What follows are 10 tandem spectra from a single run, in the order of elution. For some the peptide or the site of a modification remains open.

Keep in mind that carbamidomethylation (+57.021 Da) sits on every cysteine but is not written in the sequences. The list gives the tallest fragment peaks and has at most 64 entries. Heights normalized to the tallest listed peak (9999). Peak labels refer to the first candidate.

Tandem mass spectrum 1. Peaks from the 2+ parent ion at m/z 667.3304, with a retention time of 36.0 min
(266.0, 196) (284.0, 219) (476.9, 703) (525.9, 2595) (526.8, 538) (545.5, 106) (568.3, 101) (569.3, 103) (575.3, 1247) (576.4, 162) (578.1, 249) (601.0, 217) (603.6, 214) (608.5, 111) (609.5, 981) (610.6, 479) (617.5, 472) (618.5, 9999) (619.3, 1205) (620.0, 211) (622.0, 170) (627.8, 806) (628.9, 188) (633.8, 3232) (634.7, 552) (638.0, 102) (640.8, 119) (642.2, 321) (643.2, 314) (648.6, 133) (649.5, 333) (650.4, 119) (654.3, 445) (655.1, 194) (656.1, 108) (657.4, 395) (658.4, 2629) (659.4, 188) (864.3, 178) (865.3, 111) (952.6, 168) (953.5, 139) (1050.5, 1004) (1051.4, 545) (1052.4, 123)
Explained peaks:
mz,ion
1050.5,y9
525.9,y9 2+
575.3,y10 2+ +V
284.0,b3 +SPV
952.6,y9-H3PO4
476.9,y9-H3PO4 2+
578.1,b6-H2O
864.3,b9-H3PO4
618.5,parent-H3PO4 2+
658.4,parent-H2O 2+
865.3,b9-H3PO4 iso1
Top candidate: SPVPSQQAS(ph)PKK
Posterior probability: 85%
Also possible: SPVPS(ph)QQASPKK (15%)
Positional isomers that this scan does not fully resolve.
Modifications: phosphorylation on S9; Theoretical neutral mass: 1332.6439 Da; Precursor mass error: +1.8 ppm; Share of listed intensity explained: 58%; Protein match: Protein piccolo (Pclo, Q9QYX7); Taxon: Mus musculus

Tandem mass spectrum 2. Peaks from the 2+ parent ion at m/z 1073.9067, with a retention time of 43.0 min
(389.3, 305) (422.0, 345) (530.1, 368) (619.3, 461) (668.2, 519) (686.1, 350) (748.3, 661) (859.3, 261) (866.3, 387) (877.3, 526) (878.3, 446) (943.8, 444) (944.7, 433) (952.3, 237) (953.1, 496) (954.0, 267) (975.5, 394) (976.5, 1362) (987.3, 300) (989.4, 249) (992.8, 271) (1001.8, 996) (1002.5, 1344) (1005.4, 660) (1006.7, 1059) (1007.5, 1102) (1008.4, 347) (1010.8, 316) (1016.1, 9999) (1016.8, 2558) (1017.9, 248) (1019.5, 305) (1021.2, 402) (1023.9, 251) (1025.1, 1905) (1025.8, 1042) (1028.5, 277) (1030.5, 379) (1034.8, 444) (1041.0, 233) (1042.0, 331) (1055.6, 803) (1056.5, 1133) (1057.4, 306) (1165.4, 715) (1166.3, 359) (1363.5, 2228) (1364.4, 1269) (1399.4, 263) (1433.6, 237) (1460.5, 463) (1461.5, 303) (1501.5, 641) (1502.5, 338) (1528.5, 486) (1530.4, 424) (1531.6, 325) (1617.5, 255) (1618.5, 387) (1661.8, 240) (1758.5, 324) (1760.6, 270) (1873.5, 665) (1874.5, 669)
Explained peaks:
mz,ion
389.3,y3 +DVR
619.3,y5 +TE
748.3,y6 +E
877.3,y7 +E
1005.4,y8 +Q
1165.4,y9 +C
1363.5,y11 +PT
1530.4,y12 +S(ph)
1617.5,y13 +S
1001.8,y16 2+ +PQC
1030.5,y17 2+ +G
530.1,b5
1399.4,b12
1528.5,b13 +E
1758.5,b15 +TE
1873.5,b16 +D
859.3,y7-H2O
987.3,y8-H2O
1760.6,y14-NH3
686.1,b7-H3PO4
1025.1,parent-H3PO4 2+
1166.3,y9 iso1
1364.4,y11 iso1
Top candidate: SGPQCSS(ph)PTCQEETEDVR
Posterior probability: 90%
Also possible: SGPQCS(ph)SPTCQEETEDVR (10%)
Positional isomers that this scan does not fully resolve.
Modifications: phosphorylation on S7; Theoretical neutral mass: 2145.7980 Da; Precursor mass error: +0.4 ppm; Share of listed intensity explained: 31%; Protein match: Palmdelphin (Palmd, Q9JHU2); Taxon: Mus musculus

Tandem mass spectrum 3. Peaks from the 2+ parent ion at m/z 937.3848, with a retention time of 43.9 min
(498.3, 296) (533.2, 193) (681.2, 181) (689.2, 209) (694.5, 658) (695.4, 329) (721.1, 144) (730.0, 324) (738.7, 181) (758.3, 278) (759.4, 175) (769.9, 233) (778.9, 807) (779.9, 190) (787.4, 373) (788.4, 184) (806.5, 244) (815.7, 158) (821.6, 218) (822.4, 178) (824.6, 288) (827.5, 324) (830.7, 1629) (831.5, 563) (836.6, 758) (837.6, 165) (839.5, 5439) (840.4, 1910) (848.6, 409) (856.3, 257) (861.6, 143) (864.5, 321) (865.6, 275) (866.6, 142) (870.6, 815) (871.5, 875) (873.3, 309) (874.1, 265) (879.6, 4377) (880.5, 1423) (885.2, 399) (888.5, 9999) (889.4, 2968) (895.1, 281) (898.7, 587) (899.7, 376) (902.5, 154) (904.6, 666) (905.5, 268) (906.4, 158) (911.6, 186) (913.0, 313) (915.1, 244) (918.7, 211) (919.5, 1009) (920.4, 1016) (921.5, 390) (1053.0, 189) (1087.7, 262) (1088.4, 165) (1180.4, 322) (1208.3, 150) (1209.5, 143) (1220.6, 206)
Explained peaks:
mz,ion
498.3,y4
694.5,y6 +PV
920.4,y8 +PE
778.9,y13 2+
836.6,y14 2+ +D
1180.4,b10
806.5,y7-NH3
689.2,b7-H3PO4
856.3,b8-H3PO4
888.5,parent-H3PO4 2+
921.5,y8 iso1
Top candidate: SDDS(ph)KSSS(ph)PEPVTHLK
Posterior probability: 30%
Also possible: SDDSKS(ph)SS(ph)PEPVTHLK (25%); SDDSKSS(ph)S(ph)PEPVTHLK (20%); SDDS(ph)KS(ph)SSPEPVTHLK (10%)
Positional isomers that this scan does not fully resolve.

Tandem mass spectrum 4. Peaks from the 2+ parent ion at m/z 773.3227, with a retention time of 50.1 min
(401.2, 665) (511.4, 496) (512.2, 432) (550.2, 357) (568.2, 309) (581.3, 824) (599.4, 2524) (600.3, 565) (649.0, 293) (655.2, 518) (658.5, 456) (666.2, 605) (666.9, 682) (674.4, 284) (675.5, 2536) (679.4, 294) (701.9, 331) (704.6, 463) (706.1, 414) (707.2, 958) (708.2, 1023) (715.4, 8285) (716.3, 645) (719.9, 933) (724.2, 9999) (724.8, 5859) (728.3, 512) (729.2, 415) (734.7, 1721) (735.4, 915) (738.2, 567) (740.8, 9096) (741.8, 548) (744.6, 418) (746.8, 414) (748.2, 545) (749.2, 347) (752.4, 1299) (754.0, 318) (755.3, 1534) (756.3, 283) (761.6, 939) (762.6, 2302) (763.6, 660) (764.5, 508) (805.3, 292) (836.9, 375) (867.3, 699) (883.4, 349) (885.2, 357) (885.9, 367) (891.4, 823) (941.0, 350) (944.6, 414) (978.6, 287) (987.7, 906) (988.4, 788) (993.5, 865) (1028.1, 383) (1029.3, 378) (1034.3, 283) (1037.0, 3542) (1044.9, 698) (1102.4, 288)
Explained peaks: nothing assigned
Top candidate: unidentified

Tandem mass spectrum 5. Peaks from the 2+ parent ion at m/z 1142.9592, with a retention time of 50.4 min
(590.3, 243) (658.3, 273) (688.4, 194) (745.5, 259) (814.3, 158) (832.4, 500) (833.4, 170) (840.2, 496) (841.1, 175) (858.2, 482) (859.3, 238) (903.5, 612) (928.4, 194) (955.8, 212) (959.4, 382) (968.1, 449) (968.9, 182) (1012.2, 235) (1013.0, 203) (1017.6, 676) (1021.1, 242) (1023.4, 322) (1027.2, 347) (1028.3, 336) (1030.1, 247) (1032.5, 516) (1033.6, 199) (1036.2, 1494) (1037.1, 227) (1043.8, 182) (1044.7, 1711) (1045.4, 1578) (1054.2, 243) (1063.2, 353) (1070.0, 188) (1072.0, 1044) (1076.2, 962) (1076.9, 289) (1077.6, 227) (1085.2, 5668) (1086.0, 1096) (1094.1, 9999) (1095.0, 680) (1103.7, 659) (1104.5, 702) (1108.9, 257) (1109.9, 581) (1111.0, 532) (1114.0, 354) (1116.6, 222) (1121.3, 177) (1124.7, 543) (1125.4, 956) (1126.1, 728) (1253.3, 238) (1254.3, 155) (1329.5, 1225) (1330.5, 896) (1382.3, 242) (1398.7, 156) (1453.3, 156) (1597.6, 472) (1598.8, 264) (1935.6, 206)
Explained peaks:
mz,ion
658.3,y8
745.5,y9 +S
832.4,y10 +S
903.5,y11 +A
1032.5,y12 +E
1103.7,y13 +A
1329.5,y15 +PE
1597.6,y17 +TS(ph)
1017.6,y21 2+
1253.3,b11
1382.3,b12 +E
1398.7,y16-H3PO4
590.3,b6-H3PO4
858.2,b8-H3PO4
1036.2,b9-NH3
1021.1,b22-H3PO4 2+
1094.1,parent-H3PO4 2+
833.4,y10 iso1
859.3,b8-H3PO4 iso1
1033.6,y12 iso1
1254.3,b11 iso1
1330.5,y15 iso1
1598.8,y17 iso1
Top candidate: NHPGS(ph)DTS(ph)PEAEASSGGGGVALK
Posterior probability: 90%
Also possible: none
Modifications: phosphorylation on S5 and phosphorylation on S8; Theoretical neutral mass: 2283.9046 Da; Precursor mass error: -0.3 ppm; Share of listed intensity explained: 46%; Protein match: Large neutral amino acids transporter small subunit 2 (Slc7a8, Q9QXW9); Taxon: Mus musculus

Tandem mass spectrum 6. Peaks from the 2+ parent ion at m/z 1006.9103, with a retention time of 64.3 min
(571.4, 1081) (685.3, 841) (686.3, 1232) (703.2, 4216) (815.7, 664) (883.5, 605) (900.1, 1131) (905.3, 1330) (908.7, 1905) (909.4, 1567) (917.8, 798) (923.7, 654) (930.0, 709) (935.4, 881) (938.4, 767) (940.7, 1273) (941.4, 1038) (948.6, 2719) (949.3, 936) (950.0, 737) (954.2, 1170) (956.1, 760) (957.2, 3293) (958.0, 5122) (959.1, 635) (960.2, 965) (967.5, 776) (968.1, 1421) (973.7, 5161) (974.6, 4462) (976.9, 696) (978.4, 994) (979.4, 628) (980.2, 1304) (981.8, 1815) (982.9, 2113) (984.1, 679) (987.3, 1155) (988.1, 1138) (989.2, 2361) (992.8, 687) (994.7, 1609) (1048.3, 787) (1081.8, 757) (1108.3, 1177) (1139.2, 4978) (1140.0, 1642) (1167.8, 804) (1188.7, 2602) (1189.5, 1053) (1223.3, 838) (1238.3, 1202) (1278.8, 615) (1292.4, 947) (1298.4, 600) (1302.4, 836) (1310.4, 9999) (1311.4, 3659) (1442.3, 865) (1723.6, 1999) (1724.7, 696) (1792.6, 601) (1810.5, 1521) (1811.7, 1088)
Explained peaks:
mz,ion
571.4,y6
1108.3,y11
1223.3,y12 +D
1310.4,y13 +S
1811.7,y17
703.2,b6
905.3,b8 +SD
1298.4,b11 +S(ph)PE
1442.3,b13 +GS
1723.6,b16 +PAL
1810.5,b17 +S
1292.4,y13-H2O
685.3,b6-H2O
686.3,b6-NH3
1792.6,b17-H2O
958.0,parent-H3PO4 2+
1311.4,y13 iso1
1724.7,b16 iso1
Top candidate: SNECLVSDS(ph)PEGSPALSPS
Posterior probability: 95%
Also possible: none
Modifications: phosphorylation on S9; Theoretical neutral mass: 2011.8082 Da; Precursor mass error: -1.1 ppm; Share of listed intensity explained: 37%; Protein match: RUN domain-containing protein 3A (Rundc3a, O08576); Taxon: Mus musculus

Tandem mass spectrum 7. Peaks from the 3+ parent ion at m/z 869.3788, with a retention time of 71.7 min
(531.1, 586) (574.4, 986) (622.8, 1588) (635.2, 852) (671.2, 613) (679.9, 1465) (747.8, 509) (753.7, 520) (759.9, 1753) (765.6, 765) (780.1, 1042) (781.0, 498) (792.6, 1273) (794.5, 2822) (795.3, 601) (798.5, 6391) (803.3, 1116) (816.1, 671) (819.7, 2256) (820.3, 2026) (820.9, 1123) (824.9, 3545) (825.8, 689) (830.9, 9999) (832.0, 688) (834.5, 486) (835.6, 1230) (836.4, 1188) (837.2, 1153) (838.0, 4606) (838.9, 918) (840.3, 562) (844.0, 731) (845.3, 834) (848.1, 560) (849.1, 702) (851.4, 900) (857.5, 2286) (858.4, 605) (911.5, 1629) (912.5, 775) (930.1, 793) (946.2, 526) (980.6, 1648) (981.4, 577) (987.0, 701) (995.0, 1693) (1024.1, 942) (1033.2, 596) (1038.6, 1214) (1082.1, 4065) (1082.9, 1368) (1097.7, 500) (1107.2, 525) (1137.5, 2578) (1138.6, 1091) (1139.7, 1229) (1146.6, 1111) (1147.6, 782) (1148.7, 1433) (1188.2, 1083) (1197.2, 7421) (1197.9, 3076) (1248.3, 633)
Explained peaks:
mz,ion
635.2,y5
574.4,y9 2+
622.8,y10 2+ +P
679.9,y11 2+ +N
794.5,y14 2+ +GGD
838.0,y15 2+ +S
995.0,y17 2+ +S(ph)F
1038.6,y18 2+ +S
1082.1,y19 2+ +S
1146.6,y20 2+ +E
1197.2,y21 2+ +T
1248.3,b12
946.2,y17-H3PO4 2+
1033.2,y19-H3PO4 2+
1097.7,y20-H3PO4 2+
1188.2,y21-H2O 2+
1197.9,y22-H3PO4 2+
798.5,y6 or y21 3+
911.5,y7 or y16 2+
Top candidate: NVTESSS(ph)FSGGDNPHVLYSPEFR
Posterior probability: 75%
Also possible: NVTESS(ph)SFSGGDNPHVLYSPEFR (10%); NVTESSSFS(ph)GGDNPHVLYSPEFR (10%)
Positional isomers that this scan does not fully resolve.
Protein match: Myelin-associated glycoprotein (Mag, P20917); Taxon: Mus musculus

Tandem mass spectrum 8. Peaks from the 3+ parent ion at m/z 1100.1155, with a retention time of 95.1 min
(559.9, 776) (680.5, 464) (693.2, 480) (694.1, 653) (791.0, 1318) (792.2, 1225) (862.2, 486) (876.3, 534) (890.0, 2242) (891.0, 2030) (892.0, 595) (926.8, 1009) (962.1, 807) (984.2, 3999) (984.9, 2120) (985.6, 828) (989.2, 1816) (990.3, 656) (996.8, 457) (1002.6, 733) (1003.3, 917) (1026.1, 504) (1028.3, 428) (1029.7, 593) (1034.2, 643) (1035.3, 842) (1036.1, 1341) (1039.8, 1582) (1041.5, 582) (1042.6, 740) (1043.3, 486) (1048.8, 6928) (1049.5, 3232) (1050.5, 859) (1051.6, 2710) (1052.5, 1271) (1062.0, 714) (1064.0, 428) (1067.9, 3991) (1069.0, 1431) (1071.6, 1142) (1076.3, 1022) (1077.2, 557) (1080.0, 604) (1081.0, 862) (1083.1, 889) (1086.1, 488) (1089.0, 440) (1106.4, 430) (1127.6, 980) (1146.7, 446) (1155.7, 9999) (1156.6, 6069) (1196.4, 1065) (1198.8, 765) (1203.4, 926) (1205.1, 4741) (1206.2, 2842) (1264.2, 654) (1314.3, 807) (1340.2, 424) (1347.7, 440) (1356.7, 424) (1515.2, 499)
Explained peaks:
mz,ion
680.5,y6
559.9,y10 2+
926.8,y16 2+
984.2,y17 2+ +D
1048.8,y18 2+ +E
1155.7,y20 2+ +DV
1205.1,y21 2+ +V
791.0,b6
890.0,b7 +V
989.2,b8 +V
1203.4,b10 +DV
1034.2,b17 2+
1089.0,y19-H2O 2+
693.2,b6-H3PO4
1314.3,b11-H2O
985.6,b17-H3PO4 2+
1076.3,a9
1067.9,parent-H3PO4 3+
990.3,b8 iso1
Top candidate: (pyro)-QDS(ph)DS(ph)DVVDVEDTEQDFIGEDHPVVIPR
Posterior probability: 90%
Also possible: none
Modifications: cyclisation to pyroglutamate on the N-terminus, phosphorylation on S3 and phosphorylation on S5; Theoretical neutral mass: 3297.3276 Da; Precursor mass error: -0.9 ppm; Share of listed intensity explained: 47%; Protein match: Calmodulin-regulated spectrin-associated protein 1 (Camsap1, A2AHC3); Taxon: Mus musculus

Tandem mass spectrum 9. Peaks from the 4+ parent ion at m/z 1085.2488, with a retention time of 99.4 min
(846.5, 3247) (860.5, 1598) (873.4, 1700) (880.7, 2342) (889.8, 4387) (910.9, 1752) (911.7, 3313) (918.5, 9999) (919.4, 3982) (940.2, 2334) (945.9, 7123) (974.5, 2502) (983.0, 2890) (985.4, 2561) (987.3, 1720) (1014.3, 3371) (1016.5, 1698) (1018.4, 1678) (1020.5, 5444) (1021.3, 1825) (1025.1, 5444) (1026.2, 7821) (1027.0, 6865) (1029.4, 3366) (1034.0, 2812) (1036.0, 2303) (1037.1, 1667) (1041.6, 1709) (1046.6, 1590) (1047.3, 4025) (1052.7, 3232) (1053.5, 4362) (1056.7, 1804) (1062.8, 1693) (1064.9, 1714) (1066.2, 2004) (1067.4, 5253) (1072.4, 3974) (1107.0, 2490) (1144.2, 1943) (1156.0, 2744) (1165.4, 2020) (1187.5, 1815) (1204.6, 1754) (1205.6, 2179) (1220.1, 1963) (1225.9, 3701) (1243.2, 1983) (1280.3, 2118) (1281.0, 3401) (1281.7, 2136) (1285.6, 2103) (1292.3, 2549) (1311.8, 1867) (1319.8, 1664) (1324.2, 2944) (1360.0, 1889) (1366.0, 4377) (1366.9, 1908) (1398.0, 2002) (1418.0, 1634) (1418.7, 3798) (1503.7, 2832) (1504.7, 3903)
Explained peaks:
mz,ion
846.5,y14 2+
918.5,y16 2+ +GS
1204.6,y22 2+
1418.0,y26 2+
945.9,y26 3+
1225.9,y34 3+
873.4,b8
1020.5,b9 +F
1503.7,b14
1144.2,b22 2+
1281.0,b25 2+ +SEG
1324.2,b26 2+ +S
Top candidate: TSEFPTPLFSGPLEPVACGSVISEGSPLTEQEESS(ph)PSHDR
Posterior probability: 50%
Also possible: TSEFPTPLFSGPLEPVACGSVISEGSPLTEQEES(ph)SPSHDR (15%); TSEFPTPLFSGPLEPVACGSVISEGSPLTEQEESSPS(ph)HDR (10%); TSEFPTPLFSGPLEPVACGSVISEGS(ph)PLTEQEESSPSHDR (10%)
Positional isomers that this scan does not fully resolve.
Protein match: SRSF protein kinase 2 (Srpk2, O54781); Taxon: Mus musculus

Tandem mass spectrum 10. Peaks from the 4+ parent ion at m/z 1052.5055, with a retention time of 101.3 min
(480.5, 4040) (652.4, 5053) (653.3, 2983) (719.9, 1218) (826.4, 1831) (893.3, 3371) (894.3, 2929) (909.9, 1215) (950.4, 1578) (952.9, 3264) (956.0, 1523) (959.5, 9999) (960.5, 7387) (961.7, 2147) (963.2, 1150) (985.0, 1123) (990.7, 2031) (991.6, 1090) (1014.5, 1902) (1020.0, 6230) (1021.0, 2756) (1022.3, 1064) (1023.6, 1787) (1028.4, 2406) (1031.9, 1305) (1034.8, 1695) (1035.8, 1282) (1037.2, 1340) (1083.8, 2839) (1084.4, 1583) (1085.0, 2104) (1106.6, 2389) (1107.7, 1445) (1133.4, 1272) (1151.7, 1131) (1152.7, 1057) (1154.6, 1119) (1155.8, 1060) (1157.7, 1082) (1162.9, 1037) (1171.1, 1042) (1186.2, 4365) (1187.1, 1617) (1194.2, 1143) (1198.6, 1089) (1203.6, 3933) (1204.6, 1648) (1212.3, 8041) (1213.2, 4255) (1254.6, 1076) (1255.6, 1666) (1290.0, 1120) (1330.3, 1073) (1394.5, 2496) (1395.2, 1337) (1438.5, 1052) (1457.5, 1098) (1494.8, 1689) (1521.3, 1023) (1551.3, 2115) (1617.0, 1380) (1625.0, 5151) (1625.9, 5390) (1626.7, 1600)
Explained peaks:
mz,ion
652.4,y5
959.5,y8 +PPL
480.5,y8 2+
1106.6,y9 +M(ox)
893.3,y17 2+
1014.5,y19 2+ +EI
826.4,b7
1084.4,b9 +EE
1254.6,b11 +AV
1212.3,b22 2+
1394.5,b26 2+
1494.8,b29 2+ +GSG
1551.3,b30 2+ +L
1625.0,b31 2+ +M(ox)
956.0,b18-H3PO4 2+
1028.4,parent-H3PO4 4+
960.5,y8 iso1
1107.7,y9 iso1
Top candidate: SQQQKPEEEAVSSSQS(ph)PTATEIPGPLGSGLM(ox)PPLPFFNK
Posterior probability: 50%
Also possible: SQQQKPEEEAVSS(ph)SQSPTATEIPGPLGSGLM(ox)PPLPFFNK (10%); SQQQKPEEEAVS(ph)SSQSPTATEIPGPLGSGLM(ox)PPLPFFNK (10%); SQQQKPEEEAVSSS(ph)QSPTATEIPGPLGSGLM(ox)PPLPFFNK (10%)
Positional isomers that this scan does not fully resolve.
Protein match: Reticulon-1 (Rtn1, Q8K0T0); Taxon: Mus musculus

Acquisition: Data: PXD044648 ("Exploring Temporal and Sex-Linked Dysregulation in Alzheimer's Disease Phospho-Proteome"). Organism(s): Mus musculus. Sample conditions: material: hippocampus; time: 9 months of age; extract: TiO2-enriched phosphopeptides. Digestion enzyme: trypsin. Run on LTQ Orbitrap Elite, fragmented with CID. Low-resolution MS/MS; allow 0.5 m/z on fragment masses.